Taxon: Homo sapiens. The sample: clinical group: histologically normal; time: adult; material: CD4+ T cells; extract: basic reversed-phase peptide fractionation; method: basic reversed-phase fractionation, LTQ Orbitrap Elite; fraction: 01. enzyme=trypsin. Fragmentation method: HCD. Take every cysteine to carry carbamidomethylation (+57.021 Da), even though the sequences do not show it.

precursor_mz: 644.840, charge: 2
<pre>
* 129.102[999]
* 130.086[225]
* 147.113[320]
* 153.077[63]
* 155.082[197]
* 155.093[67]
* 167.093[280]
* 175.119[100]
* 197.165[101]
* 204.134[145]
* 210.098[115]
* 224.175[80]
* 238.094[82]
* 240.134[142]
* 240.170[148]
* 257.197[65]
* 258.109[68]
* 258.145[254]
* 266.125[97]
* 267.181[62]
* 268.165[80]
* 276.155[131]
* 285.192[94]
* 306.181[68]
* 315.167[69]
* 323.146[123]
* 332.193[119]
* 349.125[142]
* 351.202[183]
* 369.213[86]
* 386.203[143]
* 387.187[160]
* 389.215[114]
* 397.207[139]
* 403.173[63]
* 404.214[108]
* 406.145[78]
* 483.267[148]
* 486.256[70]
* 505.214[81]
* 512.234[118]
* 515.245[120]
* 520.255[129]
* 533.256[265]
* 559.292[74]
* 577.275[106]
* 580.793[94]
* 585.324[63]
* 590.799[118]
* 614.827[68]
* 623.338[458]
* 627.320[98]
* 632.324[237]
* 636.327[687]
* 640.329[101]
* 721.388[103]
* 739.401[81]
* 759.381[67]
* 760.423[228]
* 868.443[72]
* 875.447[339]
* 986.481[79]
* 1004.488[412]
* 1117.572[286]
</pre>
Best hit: (carb)-KLEDKVEQEK (very high)
Mods: carbamylation on the N-terminus
Elemental formula: C54H93N15O21
Bond coverage: 9 of 9
From protein: GTPase IMAP family member 4 (GIMAP4, Q9NUV9)
Measured neutral mass: 1287.665 Da
Peaks accounted for: y1-H2O at 129.10, y1-NH3 at 130.09, y1 at 147.11, a2 at 257.20, int EQ at 258.11, y2-H2O at 258.15, b2-H2O at 267.18, b2-NH3 at 268.17, y2 at 276.16, b2 at 285.19, y3-H2O at 386.20, y3-NH3 at 387.19, b3-NH3 at 397.21, y3 at 404.21, int LEDK at 486.26, b4-NH3 at 512.23, y4-H2O at 515.25, y4 at 533.26, y9 2+ at 559.29, y5 at 632.32, precursor-NH3 2+ at 636.33, b5-NH3 at 640.33, b6-NH3 at 739.40, y6 at 760.42, b7-NH3 at 868.44, y7 at 875.45, y8-H2O at 986.48, y8 at 1004.49, y9 at 1117.57